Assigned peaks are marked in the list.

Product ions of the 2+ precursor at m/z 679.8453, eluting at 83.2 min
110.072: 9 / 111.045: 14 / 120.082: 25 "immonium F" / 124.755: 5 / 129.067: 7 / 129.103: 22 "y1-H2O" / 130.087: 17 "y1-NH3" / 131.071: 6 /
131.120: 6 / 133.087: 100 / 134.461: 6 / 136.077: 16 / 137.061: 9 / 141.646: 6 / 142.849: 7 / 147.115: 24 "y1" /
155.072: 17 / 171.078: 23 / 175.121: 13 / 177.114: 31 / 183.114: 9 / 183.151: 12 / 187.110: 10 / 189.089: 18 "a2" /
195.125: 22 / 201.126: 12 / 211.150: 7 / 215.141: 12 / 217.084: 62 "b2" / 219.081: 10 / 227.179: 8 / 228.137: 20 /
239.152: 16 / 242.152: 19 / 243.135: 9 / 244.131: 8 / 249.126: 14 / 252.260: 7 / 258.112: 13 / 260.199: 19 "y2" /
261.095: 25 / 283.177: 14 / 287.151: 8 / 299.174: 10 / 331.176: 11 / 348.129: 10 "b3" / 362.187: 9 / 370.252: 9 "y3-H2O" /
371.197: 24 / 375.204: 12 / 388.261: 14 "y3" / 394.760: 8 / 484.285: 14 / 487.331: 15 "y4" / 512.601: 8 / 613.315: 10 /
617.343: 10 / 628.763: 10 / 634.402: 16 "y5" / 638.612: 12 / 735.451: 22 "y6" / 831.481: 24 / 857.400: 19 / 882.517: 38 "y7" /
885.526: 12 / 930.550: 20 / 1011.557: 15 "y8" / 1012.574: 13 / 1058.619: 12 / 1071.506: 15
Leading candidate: TDMEFTFVQLK
Reliability: confident
Calculated monoisotopic mass: 1357.6588 Da | Explained intensity: 30% | Bonds covered: 9 of 10 | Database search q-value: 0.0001 | Species: Homo sapiens | Residues the ladder does not order: T1-D2

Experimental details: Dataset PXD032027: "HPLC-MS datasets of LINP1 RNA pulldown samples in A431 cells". Source species: Homo sapiens. Experimental condition: strain: A431; extract: RNA pulldown, in-gel tryptic digest. Proteins were proteolysed with trypsin. MS2 spectra: HCD, acquired on Orbitrap Fusion.